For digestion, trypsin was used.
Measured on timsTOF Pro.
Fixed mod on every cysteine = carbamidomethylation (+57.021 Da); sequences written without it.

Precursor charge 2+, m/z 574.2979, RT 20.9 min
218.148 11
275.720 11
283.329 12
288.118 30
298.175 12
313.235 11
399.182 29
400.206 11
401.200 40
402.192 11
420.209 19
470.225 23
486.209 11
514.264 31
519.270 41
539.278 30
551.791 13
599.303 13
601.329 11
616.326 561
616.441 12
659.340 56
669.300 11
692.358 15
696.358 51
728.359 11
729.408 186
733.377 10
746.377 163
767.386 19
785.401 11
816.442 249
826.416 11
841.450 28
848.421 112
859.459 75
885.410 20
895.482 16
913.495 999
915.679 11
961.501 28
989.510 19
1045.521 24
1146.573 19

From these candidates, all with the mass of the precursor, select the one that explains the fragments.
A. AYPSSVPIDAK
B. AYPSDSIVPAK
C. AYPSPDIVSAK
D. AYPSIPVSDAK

D, that is, AYPSIPVSDAK. b and y ions with a match: 4 for A, 4 for B, 4 for C and 7 for D.

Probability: 0.99
Fragment matches: 218.148 is y2, 298.175 is int(PSI), 399.182 is int(PVSD), 400.206 is y8-17^2+, 402.192 is y4-18, 420.209 is y4, 470.225 is int(PVSDA), 514.264 is b5-18, 519.270 is y5, 599.303 is y6-17, 616.326 is y6, 729.408 is y7, 816.442 is y8, 895.482 is y9-18, 913.495 is y9